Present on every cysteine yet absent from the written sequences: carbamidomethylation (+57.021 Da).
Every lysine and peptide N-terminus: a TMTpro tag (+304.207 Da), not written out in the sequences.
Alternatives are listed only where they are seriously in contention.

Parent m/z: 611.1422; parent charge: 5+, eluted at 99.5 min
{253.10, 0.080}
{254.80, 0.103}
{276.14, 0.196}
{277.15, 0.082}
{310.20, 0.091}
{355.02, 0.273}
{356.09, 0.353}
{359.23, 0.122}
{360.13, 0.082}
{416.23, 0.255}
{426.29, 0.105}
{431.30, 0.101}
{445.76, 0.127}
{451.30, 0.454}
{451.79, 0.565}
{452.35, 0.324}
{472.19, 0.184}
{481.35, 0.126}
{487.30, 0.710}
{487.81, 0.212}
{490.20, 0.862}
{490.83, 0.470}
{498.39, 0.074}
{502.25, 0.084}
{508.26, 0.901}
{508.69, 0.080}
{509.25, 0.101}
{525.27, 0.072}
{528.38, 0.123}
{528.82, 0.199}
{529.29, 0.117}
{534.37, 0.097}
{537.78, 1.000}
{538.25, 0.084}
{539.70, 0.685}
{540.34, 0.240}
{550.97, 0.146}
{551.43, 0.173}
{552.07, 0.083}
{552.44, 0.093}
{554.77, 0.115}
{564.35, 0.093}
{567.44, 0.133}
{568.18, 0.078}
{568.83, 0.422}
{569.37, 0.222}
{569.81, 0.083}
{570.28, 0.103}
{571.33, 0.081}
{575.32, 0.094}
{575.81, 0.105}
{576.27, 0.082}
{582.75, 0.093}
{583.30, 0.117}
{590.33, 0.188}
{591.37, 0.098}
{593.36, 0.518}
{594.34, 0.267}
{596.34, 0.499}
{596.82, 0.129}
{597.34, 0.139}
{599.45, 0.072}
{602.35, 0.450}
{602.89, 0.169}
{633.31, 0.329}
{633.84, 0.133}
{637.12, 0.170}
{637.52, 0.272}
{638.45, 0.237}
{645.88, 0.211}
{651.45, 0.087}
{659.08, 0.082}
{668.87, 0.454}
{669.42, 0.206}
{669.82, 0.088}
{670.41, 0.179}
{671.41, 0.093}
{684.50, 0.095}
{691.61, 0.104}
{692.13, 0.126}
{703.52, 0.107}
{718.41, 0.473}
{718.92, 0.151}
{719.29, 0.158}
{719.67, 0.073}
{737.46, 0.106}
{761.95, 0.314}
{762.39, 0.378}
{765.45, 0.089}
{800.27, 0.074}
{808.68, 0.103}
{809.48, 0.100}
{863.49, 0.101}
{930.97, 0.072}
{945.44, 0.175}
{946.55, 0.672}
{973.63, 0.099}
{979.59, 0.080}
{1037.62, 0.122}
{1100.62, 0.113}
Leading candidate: VDALQAAYEAVSPAAVLVPSSAEGK
Assignment confidence: 0.99
Chemical formula: C124[13C]14H225N29[15N]4O43
Calculated mass: 3050.6785 Da
Intensity explained: 13%
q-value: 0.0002
Observed mass: 3050.675 Da
Order not shown by the fragments: V1-A3, Q5-A7, Y8-S12, P13-V16, L17-V18, P19-A22
Annotated peaks: 451.30 is y1 | 508.26 is y2 | 590.33 is b3 | 591.37 is b3+i | 637.52 is y3 | 703.52 is b4 | 762.39 is b12²⁺ | 765.45 is y13²⁺ | 800.27 is y14-H2O²⁺ | 930.97 is b16²⁺ | 973.63 is b7 | 979.59 is y7

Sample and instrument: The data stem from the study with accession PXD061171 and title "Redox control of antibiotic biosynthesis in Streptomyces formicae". Derived from Streptomyces formicae. Sample conditions: material: whole-cell biomass; medium: SFM agar; time: 5 days growth. The digestion used trypsin. Precursors were fragmented using CID; instrument: Orbitrap Eclipse. Fragments were measured at unit resolution, so match them within 0.5 m/z.